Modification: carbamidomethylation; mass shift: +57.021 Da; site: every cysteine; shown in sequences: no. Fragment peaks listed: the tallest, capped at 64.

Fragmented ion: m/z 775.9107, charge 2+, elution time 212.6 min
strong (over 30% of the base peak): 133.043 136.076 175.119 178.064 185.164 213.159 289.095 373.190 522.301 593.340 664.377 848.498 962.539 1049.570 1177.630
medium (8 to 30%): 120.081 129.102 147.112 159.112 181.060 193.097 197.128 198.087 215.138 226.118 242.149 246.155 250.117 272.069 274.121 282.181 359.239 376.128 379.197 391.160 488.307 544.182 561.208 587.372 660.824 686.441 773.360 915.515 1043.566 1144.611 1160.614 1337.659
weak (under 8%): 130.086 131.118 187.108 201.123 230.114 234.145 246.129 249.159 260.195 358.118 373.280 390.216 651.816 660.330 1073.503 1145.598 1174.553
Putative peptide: VSGYTQNDVVDLIK
Estimated probability: 90%
Molecular formula: C68H111N17O24; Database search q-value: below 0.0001; From protein: Uncharacterized protein (TRIADDRAFT_24598, B3RUE9)
Annotation: 147.11 [y1 +K]; 260.20 [y2 +I]; 373.28 [y3 +L]; 488.31 [y4 +D]; 587.37 [y5 +V]; 686.44 [y6 +V]; 915.52 [y8 +ND]; 1043.57 [y9 +Q]; 1144.61 [y10 +T]; 187.11 [b2 +VS]; 129.10 [y1-H2O]; 130.09 [y1-NH3]; 226.12 [b3-H2O]; 159.11 [a2]; 136.08 [Imm-Y]
Further peaks fit a co-eluting peptide: VLCQSNAIAAYLAR, 2+, precursor 775.41. Ions: 175.12 [y1]; 213.16 [b2]; 246.16 [y2]; 359.24 [y3]; 373.19 [b3]; 522.30 [y4]; 593.34 [y5]; 664.38 [y6]; 773.36 [b7]; 848.50 [y8]; 962.54 [y9]; 1049.57 [y10]; 1177.63 [y11]; 1337.66 [y12]

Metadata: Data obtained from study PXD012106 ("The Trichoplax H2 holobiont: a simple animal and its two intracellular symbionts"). Sample species: Trichoplax sp. H2. Recorded for this sample: material: whole animals. The digestion used trypsin. Which instrument and fragmentation? Q Exactive and HCD.